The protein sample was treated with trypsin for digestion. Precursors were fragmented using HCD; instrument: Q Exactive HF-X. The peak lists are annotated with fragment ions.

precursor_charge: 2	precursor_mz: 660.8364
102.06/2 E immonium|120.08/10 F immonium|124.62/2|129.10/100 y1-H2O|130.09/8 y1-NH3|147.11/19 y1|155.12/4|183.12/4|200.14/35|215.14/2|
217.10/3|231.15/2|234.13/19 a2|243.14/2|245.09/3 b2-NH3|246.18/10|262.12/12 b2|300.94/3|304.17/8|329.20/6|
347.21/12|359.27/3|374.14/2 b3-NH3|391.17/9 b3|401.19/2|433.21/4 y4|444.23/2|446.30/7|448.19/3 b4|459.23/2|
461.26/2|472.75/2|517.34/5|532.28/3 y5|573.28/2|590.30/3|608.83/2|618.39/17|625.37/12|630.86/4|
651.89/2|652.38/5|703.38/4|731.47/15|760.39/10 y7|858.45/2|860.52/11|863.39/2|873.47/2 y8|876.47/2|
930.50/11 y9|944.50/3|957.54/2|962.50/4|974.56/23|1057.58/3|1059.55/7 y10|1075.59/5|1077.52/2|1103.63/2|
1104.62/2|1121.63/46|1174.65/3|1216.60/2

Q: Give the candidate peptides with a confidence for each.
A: NFEGIVEVNGDK
Conf.: 0.99
Probable second peptide in the scan: AKFNEITASLVK/2 at m/z 660.89, with 200.14 [b2], 246.18 [y2], 347.21 [b3], 359.27 [y3], 446.30 [y4], 461.26 [b4], 517.34 [y5], 590.30 [b5], 618.39 [y6], 703.38 [b6], 731.47 [y7], 860.52 [y8], 962.50 [b9], 974.56 [y9], 1075.59 [b10], 1121.63 [y10], 1174.65 [b11]